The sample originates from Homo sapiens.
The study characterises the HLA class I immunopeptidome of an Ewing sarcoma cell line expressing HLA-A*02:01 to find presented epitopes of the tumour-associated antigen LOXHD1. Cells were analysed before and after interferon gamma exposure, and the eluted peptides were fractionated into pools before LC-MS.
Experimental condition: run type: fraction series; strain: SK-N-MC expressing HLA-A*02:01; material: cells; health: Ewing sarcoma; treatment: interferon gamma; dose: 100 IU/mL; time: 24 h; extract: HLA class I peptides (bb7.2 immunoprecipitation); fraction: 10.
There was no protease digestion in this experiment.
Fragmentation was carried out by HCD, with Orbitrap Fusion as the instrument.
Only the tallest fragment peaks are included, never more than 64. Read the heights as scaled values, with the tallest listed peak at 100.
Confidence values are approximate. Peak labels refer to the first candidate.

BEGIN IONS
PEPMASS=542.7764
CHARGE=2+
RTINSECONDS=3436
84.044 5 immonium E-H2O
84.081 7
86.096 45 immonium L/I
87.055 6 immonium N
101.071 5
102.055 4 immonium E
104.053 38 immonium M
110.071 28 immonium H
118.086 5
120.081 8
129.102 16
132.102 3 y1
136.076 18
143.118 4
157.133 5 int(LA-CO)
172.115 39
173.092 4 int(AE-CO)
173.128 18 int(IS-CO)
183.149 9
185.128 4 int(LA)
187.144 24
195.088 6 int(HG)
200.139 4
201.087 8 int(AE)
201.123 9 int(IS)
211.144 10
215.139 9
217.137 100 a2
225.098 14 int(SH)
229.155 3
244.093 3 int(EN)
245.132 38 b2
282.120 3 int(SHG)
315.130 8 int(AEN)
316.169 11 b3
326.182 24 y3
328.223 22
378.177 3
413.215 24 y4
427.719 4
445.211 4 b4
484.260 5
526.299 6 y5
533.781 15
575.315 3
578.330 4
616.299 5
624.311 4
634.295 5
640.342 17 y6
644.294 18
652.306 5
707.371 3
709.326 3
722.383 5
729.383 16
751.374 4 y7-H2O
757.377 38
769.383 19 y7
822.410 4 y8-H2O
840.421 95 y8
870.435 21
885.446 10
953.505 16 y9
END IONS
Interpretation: MLAENISHGL
Reliability: 99%
Formula: C46H77N13O15S
Calculated mass: 1083.5383 Da
Error: -0.0 ppm
Share of listed intensity explained: 62%
Backbone bonds with an ion: 8 of 9
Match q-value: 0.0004
Protein: AMP deaminase 2 (AMPD2, Q01433)
Location: 648-657
Species: Homo sapiens